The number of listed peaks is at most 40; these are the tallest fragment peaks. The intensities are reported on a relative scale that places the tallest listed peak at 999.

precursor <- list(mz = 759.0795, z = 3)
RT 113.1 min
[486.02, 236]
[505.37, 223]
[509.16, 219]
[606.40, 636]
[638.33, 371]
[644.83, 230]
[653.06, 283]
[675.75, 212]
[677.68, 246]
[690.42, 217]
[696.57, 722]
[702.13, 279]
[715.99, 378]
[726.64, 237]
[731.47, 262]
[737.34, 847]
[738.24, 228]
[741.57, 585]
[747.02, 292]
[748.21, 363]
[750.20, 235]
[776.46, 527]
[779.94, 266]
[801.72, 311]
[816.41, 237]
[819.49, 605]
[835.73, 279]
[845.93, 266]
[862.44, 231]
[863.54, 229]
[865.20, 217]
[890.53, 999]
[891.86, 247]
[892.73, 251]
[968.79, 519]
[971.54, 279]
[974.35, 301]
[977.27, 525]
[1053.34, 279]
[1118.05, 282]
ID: GLPQIEVSFSIDVNGITTVSAK - probable, 90%
Modifications: none
Chemical formula: C101H167N25O34
Monoisotopic mass: 2274.2107 Da
Precursor error: +2.6 ppm
Matched intensity: 49%
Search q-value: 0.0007
Protein match: Chaperone protein DnaK (dnaK, Q4AAR4)
Location: 440-461
Protein's organism: Mesomycoplasma hyopneumoniae
Residues the ladder does not order: G1-L2, P3-E6, S10-V13, G15-I16, T18-K22
Peak labels:
| m/z | ion |
|---|---|
| 505.37 | y5 |
| 606.40 | y6 |
| 638.33 | b6 |
| 653.06 | y13++ |
| 726.64 | y14++ |
| 737.34 | b7 |
| 738.24 | b7 13C |
| 741.57 | b14-H2O++ |
| 776.46 | y8 |
| 819.49 | y16++ |
| 835.73 | b16++ |
| 890.53 | y9 |
| 971.54 | b9 |
| 977.27 | b19-H2O++ |
| 1053.34 | y20++ |

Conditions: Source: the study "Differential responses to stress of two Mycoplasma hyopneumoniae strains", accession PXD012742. Species listed for the study: Mesomycoplasma hyopneumoniae J and Mesomycoplasma hyopneumoniae 7448. Sample conditions: strain: 7448; treatment: control (no stress). The peptides result from digestion with trypsin. Fragmentation was carried out by CID, with LTQ Orbitrap Elite as the instrument. Fragment tolerance: 0.5 m/z.